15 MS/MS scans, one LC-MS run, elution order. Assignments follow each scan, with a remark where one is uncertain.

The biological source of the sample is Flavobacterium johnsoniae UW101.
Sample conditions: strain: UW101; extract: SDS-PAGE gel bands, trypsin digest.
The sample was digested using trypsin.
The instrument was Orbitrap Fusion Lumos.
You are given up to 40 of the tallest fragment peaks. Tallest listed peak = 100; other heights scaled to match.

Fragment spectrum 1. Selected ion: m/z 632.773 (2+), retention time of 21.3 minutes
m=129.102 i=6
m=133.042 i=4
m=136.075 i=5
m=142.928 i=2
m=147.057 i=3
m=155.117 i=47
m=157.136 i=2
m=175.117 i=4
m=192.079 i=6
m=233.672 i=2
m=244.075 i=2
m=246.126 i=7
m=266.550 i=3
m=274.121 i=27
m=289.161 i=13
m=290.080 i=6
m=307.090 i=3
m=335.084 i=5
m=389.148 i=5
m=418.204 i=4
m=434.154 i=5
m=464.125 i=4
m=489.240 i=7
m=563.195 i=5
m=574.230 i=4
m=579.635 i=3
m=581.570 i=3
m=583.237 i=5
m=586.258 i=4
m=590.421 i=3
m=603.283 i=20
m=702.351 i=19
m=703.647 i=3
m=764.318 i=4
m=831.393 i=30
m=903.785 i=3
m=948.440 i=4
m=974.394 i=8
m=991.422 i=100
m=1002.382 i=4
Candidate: [Carbamyl]-VMC[Carbamidomethyl]EVNAENR
Estimated confidence: 55%
Competing matches: n/a
Peak labels: 133.042: Imm-C(cam); 175.117: y1; 246.126: a2; 274.121: b2; 289.161: y2; 290.080: int(C[Carbamidomethyl]E); 389.148: int(C[Carbamidomethyl]EV); 418.204: y3; 434.154: b3; 489.240: y4; 563.195: b4; 586.258: y5-NH3; 603.283: y5; 702.351: y6; 831.393: y7; 974.394: y8-NH3; 991.422: y8

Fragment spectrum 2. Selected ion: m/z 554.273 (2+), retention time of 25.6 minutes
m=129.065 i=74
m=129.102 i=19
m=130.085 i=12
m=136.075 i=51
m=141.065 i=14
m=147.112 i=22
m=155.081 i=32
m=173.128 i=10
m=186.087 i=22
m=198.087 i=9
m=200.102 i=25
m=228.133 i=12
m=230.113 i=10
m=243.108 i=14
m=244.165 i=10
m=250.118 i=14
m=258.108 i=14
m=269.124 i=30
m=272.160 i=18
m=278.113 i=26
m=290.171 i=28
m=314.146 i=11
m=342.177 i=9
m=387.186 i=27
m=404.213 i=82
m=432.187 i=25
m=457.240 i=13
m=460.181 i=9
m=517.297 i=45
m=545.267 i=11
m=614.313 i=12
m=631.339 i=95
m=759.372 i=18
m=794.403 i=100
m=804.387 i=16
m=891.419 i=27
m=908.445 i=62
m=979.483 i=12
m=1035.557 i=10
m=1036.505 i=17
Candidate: AGANYNINE[Methyl]K
Estimated confidence: 90%
Competing matches: n/a
PTMs: methylation on E9; Monoisotopic mass: 1106.5356 Da; From protein: SusC-like TonB-dependent receptor (Fjoh_0736, A5FLZ8)
Peak labels: 129.065: b2; 129.102: y1-H2O; 130.085: y1-NH3; 136.075: Imm-Y; 147.112: y1; 186.087: int(AN); 200.102: b3; 228.133: int(NI); 230.113: int(NE[Methyl]-CO); 243.108: int(GAN); 250.118: int(NY-CO); 258.108: int(NE[Methyl]); 272.160: y2-H2O; 278.113: int(NY); 290.171: y2; 314.146: b4; 342.177: int(NIN); 387.186: y3-NH3; 404.213: y3; 460.181: b5-NH3; 517.297: y4; 545.267: p-H2O++; 614.313: y5-NH3; 631.339: y5; 794.403: y6; 891.419: y7-NH3; 908.445: y7; 979.483: y8; 1036.505: y9

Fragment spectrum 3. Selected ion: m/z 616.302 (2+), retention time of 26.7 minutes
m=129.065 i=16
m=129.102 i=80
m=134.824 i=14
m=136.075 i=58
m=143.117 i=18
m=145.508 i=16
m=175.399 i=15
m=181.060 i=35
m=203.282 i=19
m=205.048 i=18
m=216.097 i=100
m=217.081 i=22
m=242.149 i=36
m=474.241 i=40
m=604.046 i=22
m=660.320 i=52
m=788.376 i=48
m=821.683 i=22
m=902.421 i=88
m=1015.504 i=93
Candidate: SQLNQWNAGGR via the M+1 peak
Estimated confidence: 99%
Competing matches: n/a
PTMs: none; Monoisotopic mass: 1229.5901 Da; From protein: Restriction endonuclease type II NgoFVII C-terminal B3-like DNA-binding domain-containing protein (Fjoh_0653, A5FM77)
Peak labels: 129.065: int(AG); 216.097: b2; 242.149: int(QL); 474.241: y5; 660.320: y6; 788.376: y7; 902.421: y8; 1015.504: y9

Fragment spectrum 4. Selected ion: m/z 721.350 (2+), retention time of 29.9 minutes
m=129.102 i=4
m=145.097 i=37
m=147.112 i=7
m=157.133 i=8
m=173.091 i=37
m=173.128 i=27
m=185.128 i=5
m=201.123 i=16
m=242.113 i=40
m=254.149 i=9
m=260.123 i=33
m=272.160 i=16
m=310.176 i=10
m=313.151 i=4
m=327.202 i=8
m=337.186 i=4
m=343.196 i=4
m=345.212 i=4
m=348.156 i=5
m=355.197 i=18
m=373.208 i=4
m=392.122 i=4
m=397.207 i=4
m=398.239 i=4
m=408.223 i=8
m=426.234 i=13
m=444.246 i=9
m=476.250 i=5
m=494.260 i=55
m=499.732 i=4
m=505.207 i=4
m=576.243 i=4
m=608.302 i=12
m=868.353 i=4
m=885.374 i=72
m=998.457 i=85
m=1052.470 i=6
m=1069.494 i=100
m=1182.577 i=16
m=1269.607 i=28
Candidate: TASLAIM[Dioxidation]NNPSYK
Estimated confidence: 90%
Competing matches: n/a
PTMs: dioxidation on M7; Monoisotopic mass: 1440.6919 Da; From protein: RagB/SusD domain protein (Fjoh_4815, A5FAF6)
Peak labels: 129.102: y1-H2O; 145.097: a2; 147.112: y1; 157.133: int(LA-CO); 173.091: b2; 173.128: int(SL-CO); 185.128: int(LA); 201.123: int(SL); 242.113: b3-H2O; 254.149: int(ASL-H2O); 260.123: b3; 272.160: int(ASL); 310.176: y2; 343.196: int(ASLA); 345.212: a4; 348.156: int(AIM[Dioxidation]); 355.197: b4-H2O; 373.208: b4; 392.122: int(M[Dioxidation]NN); 397.207: y3; 426.234: b5-H2O; 444.246: b5; 476.250: y4-H2O; 494.260: y4; 499.732: y8++; 505.207: int(IM[Dioxidation]NN); 608.302: y5; 868.353: y7-NH3; 885.374: y7; 998.457: y8; 1052.470: y9-NH3; 1069.494: y9; 1182.577: y10; 1269.607: y11

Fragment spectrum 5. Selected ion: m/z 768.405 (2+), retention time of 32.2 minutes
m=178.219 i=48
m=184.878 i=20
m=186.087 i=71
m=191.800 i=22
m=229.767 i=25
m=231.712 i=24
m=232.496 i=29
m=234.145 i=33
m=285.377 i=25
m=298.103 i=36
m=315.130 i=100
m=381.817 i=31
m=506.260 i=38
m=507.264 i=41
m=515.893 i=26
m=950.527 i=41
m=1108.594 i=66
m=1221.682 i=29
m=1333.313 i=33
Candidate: NAEIGTAFLAKN[Deamidated]ASK
Estimated confidence: 75%
Competing matches: n/a
Peak labels: 186.087: b2; 234.145: y2; 298.103: b3-NH3; 315.130: b3; 950.527: y9; 1108.594: y11; 1221.682: y12

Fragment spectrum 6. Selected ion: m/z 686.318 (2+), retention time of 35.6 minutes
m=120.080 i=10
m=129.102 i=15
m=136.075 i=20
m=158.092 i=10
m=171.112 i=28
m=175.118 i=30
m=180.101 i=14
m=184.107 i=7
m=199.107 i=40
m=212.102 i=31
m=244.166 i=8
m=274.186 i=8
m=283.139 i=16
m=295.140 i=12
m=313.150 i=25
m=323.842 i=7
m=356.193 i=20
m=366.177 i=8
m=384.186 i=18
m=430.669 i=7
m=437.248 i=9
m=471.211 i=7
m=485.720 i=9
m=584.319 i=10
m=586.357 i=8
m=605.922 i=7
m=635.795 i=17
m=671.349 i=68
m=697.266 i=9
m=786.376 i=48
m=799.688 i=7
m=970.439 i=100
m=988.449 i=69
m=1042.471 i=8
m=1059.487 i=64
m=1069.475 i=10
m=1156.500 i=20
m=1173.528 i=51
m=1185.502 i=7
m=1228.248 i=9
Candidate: TPNAW[Oxidation]DSFYVR
Estimated confidence: 90%
Competing matches: n/a
PTMs: oxidation on W5; Monoisotopic mass: 1370.6255 Da; From protein: Alpha-2-macroglobulin domain protein (Fjoh_1529, A5FJR3)
Peak labels: 120.080: Imm-F; 136.075: Imm-Y; 158.092: y1-NH3; 171.112: a2; 175.118: y1; 184.107: int(PN-CO); 199.107: b2; 212.102: int(PN); 274.186: y2; 283.139: int(PNA); 295.140: b3-H2O; 313.150: b3; 356.193: a4; 366.177: b4-H2O; 384.186: b4; 437.248: y3; 485.720: y7-H2O++; 584.319: y4; 635.795: y10++; 671.349: y5; 786.376: y6; 970.439: y7-H2O; 988.449: y7; 1059.487: y8; 1156.500: y9-NH3; 1173.528: y9

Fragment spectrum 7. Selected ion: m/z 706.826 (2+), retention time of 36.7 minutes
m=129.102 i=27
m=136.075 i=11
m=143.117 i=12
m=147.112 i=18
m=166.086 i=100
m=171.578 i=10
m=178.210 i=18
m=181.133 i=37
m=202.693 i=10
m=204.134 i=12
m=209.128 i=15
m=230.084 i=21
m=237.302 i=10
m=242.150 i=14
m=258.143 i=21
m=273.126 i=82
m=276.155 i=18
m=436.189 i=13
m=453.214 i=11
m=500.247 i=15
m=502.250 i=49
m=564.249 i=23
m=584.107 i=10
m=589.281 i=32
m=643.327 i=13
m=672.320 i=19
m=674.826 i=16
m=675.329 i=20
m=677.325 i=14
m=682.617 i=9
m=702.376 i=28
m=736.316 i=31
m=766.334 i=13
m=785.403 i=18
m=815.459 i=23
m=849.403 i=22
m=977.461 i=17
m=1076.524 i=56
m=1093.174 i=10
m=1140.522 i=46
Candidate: [Acetyl]-VMYQLM[Oxidation]SPEEK
Estimated confidence: 85%
Competing matches: n/a
PTMs: acetylation on the N-terminus and oxidation on M6; Monoisotopic mass: 1411.6363 Da; From protein: Cytochrome c, class I (Fjoh_2538, A5FGW1)
Peak labels: 129.102: y1-H2O; 136.075: Imm-Y; 147.112: y1; 242.150: int(QL); 258.143: y2-H2O; 273.126: b2; 276.155: y2; 436.189: b3; 502.250: y4; 564.249: b4; 589.281: y5; 672.320: y6-CH4SO; 674.826: p-CH4SO++; 675.329: p-CH4SO++ iso1; 677.325: b5; 736.316: y6; 785.403: y7-CH4SO; 849.403: y7; 977.461: y8; 1076.524: y9-CH4SO; 1140.522: y9

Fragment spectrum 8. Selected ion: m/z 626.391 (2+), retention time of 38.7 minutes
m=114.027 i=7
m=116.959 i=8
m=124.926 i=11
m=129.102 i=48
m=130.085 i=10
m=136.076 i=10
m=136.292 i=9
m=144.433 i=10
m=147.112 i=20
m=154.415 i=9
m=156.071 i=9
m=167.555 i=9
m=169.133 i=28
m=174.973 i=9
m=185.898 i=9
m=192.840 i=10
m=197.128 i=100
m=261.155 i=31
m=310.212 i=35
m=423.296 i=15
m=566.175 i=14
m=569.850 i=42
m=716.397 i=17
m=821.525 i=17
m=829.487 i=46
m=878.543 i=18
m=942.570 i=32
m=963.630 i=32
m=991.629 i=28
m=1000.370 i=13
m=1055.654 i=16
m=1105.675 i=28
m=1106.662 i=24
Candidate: [Delta:H(2)C(2)]-LGIILREGLNK
Estimated confidence: 40%
Competing matches: n/a
Peak labels: 129.102: y1-H2O; 130.085: y1-NH3; 147.112: y1; 169.133: a2; 197.128: b2; 261.155: y2; 310.212: b3; 423.296: b4; 716.397: y6; 821.525: b7; 829.487: y7; 878.543: b8; 942.570: y8; 963.630: a9; 991.629: b9; 1055.654: y9; 1105.675: b10

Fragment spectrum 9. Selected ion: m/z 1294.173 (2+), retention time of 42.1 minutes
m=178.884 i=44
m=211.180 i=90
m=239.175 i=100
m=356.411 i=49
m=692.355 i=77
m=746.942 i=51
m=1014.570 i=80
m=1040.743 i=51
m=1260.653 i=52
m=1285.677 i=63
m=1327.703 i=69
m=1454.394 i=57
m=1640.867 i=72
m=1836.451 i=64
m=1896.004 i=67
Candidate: [Delta:H(2)C(2)]-IVLSGQYARPTDAQINAATSQTQK
Estimated confidence: 30%
Competing matches: n/a
Peak labels: 211.180: a2; 239.175: b2; 692.355: y6; 1014.570: b9; 1260.653: y12; 1327.703: b12; 1896.004: b18

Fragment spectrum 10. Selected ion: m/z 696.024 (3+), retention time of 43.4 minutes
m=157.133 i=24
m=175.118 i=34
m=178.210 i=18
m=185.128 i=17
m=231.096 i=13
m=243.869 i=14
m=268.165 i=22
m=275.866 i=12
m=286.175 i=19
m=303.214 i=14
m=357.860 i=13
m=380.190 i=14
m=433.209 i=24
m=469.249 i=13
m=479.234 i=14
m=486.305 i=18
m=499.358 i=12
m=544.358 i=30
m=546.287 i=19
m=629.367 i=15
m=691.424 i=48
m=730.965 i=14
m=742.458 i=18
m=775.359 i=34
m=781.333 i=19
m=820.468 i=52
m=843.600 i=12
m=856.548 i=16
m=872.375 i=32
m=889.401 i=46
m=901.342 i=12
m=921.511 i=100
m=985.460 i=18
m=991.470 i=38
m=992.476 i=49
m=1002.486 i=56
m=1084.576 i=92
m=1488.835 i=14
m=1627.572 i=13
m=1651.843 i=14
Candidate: [Delta:H(2)C(2)]-KYDLNDNIYTEFLQKR
Estimated confidence: 90%
Competing matches: n/a
PTMs: an acetaldehyde adduct on the N-terminus; Monoisotopic mass: 2085.0531 Da; From protein: non-specific protein-tyrosine kinase (wzc, A5FN22)
Peak labels: 175.118: y1; 231.096: int(TE); 303.214: y2; 433.209: b3; 544.358: y4; 546.287: b4; 691.424: y5; 775.359: b6; 820.468: y6; 872.375: b7-NH3; 889.401: b7; 921.511: y7; 985.460: b8-NH3; 1002.486: b8; 1084.576: y8

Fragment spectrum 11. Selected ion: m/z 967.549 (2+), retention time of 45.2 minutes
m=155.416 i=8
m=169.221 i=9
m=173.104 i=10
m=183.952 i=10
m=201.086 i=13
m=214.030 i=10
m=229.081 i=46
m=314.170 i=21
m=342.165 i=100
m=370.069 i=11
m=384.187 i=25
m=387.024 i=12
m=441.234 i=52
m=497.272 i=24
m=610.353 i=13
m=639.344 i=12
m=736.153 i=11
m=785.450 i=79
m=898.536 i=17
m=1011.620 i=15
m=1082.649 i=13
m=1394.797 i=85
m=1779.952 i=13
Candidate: [Acetyl]-DAIVVPSQAIIPIQDGKK
Estimated confidence: 40%
Competing matches: n/a
Peak labels: 201.086: a2; 229.081: b2; 314.170: a3; 342.165: b3; 384.187: int(PSQA); 441.234: b4; 497.272: int(PSQAI); 610.353: int(PSQAII); 639.344: int(PIQDGK); 785.450: y7; 898.536: y8; 1011.620: y9; 1082.649: y10; 1394.797: y13

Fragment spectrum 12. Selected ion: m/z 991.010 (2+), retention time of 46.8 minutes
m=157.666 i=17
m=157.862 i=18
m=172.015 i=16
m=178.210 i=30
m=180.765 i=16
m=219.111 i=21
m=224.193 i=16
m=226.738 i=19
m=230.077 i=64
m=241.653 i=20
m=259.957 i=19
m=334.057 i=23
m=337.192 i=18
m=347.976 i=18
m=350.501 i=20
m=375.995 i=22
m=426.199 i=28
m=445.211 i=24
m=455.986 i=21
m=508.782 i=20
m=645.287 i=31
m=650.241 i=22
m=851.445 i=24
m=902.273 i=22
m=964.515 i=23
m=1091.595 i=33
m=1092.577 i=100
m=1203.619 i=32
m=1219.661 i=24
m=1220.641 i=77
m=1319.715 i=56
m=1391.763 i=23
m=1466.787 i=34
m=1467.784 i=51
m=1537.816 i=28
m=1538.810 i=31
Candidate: DNLTAFVQGAISQ[Deamidated]QGFKR
Estimated confidence: 45%
Competing matches: DNLTAFVQGAISQQ[Deamidated]GFKR (40%)
From protein: SusC-like TonB-dependent receptor (Fjoh_0736, A5FLZ8)
Peak labels for the leading candidate: 219.111: int(AF); 230.077: b2; 426.199: b4-H2O; 645.287: b6-NH3; 851.445: y7; 964.515: y8; 1092.577: y10; 1203.619: y11-NH3; 1220.641: y11; 1319.715: y12; 1466.787: y13; 1467.784: y13 iso1; 1537.816: y14; 1538.810: y14 iso1

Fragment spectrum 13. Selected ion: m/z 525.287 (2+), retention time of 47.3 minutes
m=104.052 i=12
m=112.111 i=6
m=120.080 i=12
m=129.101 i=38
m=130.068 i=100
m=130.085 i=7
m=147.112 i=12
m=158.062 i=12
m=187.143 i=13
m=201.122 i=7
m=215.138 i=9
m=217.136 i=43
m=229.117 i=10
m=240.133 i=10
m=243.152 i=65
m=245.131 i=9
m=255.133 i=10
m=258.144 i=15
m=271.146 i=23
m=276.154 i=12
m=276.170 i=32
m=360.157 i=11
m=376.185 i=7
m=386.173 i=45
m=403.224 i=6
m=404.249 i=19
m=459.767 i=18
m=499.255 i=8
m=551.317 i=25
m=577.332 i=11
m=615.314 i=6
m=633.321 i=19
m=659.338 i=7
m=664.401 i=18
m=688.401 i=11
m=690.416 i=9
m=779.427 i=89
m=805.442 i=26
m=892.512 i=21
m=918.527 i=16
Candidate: [Delta:H(2)C(2)]-MLDIFKEK
Estimated confidence: 65%
Competing matches: n/a
Peak labels: 104.052: Imm-M; 120.080: Imm-F; 129.101: y1-H2O; 130.068: a1; 130.085: y1-NH3; 147.112: y1; 158.062: b1; 201.122: int(LD-CO); 229.117: int(LD); 243.152: a2; 258.144: y2-H2O; 271.146: b2; 276.154: y2; 276.170: int(FK); 376.185: int(DIF); 386.173: b3; 404.249: y3; 499.255: b4; 551.317: y4; 664.401: y5; 779.427: y6; 892.512: y7

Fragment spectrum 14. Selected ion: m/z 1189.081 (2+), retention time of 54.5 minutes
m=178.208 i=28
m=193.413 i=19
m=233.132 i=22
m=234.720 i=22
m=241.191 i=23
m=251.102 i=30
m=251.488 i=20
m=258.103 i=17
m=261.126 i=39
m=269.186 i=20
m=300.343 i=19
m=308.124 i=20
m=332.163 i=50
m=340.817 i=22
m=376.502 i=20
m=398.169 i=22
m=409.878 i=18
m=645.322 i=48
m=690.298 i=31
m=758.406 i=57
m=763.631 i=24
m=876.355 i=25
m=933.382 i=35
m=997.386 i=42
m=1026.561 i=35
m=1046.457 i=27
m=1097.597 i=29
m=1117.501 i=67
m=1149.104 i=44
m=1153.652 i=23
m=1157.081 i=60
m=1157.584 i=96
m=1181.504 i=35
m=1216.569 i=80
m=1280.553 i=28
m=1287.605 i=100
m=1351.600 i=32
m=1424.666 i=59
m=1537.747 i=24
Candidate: [Acetyl]-IISGYSILHAVALGADM[Oxidation]C[Carbamidomethyl]NSAR
Estimated confidence: 35%
Competing matches: n/a
Peak labels: 241.191: a2; 269.186: b2; 308.124: int(SGY); 645.322: b6-H2O; 690.298: y6-CH4SO; 758.406: b7-H2O; 933.382: y9-CH4SO; 997.386: y9; 1026.561: b9; 1097.597: b10; 1117.501: y11-CH4SO; 1157.081: p-CH4SO++; 1157.584: p-CH4SO++ iso1; 1181.504: y11; 1216.569: y12-CH4SO; 1287.605: y13-CH4SO; 1351.600: y13; 1424.666: y14-CH4SO; 1537.747: y15-CH4SO

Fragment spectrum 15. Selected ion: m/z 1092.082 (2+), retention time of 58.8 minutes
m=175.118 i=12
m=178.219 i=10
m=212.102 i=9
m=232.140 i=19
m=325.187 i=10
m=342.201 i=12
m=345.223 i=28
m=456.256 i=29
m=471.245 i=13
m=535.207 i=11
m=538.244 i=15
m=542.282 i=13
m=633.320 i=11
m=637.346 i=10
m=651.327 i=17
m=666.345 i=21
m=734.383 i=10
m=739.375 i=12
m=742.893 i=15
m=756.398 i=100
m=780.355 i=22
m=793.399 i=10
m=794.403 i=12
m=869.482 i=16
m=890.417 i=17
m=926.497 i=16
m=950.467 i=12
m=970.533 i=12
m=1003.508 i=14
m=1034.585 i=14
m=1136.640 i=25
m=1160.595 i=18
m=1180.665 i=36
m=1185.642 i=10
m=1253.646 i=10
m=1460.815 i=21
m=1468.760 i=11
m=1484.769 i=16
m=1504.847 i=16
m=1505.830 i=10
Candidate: unknown